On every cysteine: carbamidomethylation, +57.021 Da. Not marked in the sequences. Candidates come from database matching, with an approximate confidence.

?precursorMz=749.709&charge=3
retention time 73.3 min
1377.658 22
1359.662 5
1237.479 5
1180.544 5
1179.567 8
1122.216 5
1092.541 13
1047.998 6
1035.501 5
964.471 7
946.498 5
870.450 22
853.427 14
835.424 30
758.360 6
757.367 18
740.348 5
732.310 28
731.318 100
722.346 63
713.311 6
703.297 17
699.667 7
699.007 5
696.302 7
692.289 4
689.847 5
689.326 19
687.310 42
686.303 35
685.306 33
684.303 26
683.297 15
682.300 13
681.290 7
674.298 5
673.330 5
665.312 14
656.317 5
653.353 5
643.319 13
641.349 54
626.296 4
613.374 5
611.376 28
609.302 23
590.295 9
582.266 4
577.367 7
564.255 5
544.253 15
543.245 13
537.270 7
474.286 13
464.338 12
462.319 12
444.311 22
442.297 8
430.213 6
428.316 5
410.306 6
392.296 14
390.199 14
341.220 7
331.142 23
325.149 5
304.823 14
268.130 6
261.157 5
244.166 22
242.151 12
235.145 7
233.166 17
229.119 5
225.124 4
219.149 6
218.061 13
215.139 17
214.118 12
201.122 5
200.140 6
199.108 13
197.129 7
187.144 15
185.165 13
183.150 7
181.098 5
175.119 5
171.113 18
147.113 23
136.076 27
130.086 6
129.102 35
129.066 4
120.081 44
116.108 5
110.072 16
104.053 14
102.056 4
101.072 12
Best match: CGIVNVNIPTSGAEIGGAFGGEK
How sure: confident, 99%
Also possible: -
Theoretical neutral mass: 2246.1001 Da; Intensity explained: 33%; From protein: Alpha-aminoadipic semialdehyde dehydrogenase (ALDH7A1, P49419); Taxon: Homo sapiens; Measured neutral mass: 2246.105 Da; Order taken from the database: C1-G2, P9-T10, G17-A18, G20-E22
Identified fragments:
y8: 722.346
Imm-F: 120.081
y1-H2O: 129.102
y9: 835.424
y1: 147.113
b3: 331.142
b8: 870.450
y15: 1377.658
y15 2+: 689.326
b7: 757.367
b5: 544.253
y7: 665.312
b8-NH3: 853.427
y4: 390.199
b2: 218.061
y12: 1092.541
b6: 643.319
y13 2+: 590.295
y13: 1179.567
y5: 537.270
y10: 964.471
y1-NH3: 130.086
b4: 430.213
b7-NH3: 740.348
y11: 1035.501
y15-H2O: 1359.662
b6-NH3: 626.296
Imm-E: 102.056

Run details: The biological material was derived from Homo sapiens. Fragmentation by HCD.